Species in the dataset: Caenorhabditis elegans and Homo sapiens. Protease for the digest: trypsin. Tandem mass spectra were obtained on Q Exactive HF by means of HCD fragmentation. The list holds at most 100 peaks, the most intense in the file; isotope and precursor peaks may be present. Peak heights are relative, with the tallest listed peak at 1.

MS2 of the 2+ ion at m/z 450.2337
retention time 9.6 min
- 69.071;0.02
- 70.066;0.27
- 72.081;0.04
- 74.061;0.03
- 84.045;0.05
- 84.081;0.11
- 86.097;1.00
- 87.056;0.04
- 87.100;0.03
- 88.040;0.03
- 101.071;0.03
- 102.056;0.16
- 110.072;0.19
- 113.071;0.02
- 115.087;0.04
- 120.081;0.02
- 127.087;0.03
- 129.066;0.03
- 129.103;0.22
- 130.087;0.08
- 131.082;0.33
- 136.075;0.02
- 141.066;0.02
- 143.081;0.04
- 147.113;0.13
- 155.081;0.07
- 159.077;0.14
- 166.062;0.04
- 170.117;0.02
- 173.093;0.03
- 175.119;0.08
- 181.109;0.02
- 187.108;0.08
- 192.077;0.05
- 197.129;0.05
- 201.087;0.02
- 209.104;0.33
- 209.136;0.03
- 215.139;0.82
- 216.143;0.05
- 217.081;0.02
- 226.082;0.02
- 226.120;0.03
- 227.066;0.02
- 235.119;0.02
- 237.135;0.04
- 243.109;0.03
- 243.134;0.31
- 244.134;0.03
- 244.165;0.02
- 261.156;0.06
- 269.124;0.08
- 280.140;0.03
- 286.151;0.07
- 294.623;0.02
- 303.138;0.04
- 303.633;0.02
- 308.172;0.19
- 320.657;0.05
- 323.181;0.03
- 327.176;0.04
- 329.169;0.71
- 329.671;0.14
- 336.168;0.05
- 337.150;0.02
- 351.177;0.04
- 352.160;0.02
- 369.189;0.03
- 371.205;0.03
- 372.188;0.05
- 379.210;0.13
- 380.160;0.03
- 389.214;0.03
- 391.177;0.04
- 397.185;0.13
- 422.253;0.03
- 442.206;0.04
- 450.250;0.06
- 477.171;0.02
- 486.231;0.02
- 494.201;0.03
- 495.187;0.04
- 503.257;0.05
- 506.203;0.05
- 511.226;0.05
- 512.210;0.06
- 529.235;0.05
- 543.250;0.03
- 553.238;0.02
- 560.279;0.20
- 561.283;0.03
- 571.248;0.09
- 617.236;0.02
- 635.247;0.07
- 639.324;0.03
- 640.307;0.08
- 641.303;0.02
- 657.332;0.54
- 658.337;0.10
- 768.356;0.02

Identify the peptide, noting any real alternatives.
* IEPGNQNK, very high

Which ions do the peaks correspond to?
imm(P) = 70.066, imm(E-H2O) = 84.045, imm(K-NH3) = 84.081, imm(L/I) = 86.097, imm(N) = 87.056, imm(L/I) M+1 = 87.100, imm(Q) = 101.071, imm(E) = 102.056, int(PG-CO) = 127.087, y1-H2O = 129.103, y1-NH3 = 130.087, y1 = 147.113, int(PG) = 155.081, a2 = 215.139, a2 M+1 = 216.143, int(NQ) = 243.109, b2 = 243.134, y2 = 261.156, int(PGN) = 269.124, y6-NH3++ = 320.657, y6++ = 329.169, y6++ M+1 = 329.671, y3-H2O = 371.205, y3-NH3 = 372.188, y3 = 389.214, int(PGNQ) = 397.185, y4-NH3 = 486.231, y4 = 503.257, int(PGNQN) = 511.226, y5-NH3 = 543.250, y5 = 560.279, y5 M+1 = 561.283, y6-NH3 = 640.307, y6 = 657.332, y6 M+1 = 658.337

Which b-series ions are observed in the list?
b2.